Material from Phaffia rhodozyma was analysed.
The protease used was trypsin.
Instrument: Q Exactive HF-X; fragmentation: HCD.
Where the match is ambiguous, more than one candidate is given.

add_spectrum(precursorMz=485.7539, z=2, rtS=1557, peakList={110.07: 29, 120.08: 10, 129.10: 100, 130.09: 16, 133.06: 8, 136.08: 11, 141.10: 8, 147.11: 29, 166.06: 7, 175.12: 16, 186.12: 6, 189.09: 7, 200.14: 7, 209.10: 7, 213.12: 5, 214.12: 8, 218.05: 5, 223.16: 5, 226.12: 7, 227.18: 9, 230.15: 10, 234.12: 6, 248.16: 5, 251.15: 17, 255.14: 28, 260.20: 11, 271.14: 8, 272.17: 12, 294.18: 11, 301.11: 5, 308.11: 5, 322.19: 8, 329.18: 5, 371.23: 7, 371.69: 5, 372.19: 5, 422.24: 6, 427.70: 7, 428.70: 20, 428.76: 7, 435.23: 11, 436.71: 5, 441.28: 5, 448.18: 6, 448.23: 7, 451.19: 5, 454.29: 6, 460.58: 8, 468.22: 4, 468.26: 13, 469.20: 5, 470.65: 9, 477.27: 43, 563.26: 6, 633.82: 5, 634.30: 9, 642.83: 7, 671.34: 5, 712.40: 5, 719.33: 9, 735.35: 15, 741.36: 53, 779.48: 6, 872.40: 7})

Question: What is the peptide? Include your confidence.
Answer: TKGNEFFK
Match confidence: 95%
Alternative assignments: none close

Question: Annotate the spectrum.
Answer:
- y1, 147.11
- y2, 294.18
- y6, 741.36
- y7^2, 435.23
- b2, 230.15
- y1-18, 129.10
- y1-17, 130.09
- b2-17, 213.12
- immonium F, 120.08

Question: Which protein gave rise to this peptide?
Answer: Auxilin-like protein and related proteins containing DnaJ domain (A0A0F7SK25), residues 644 to 651.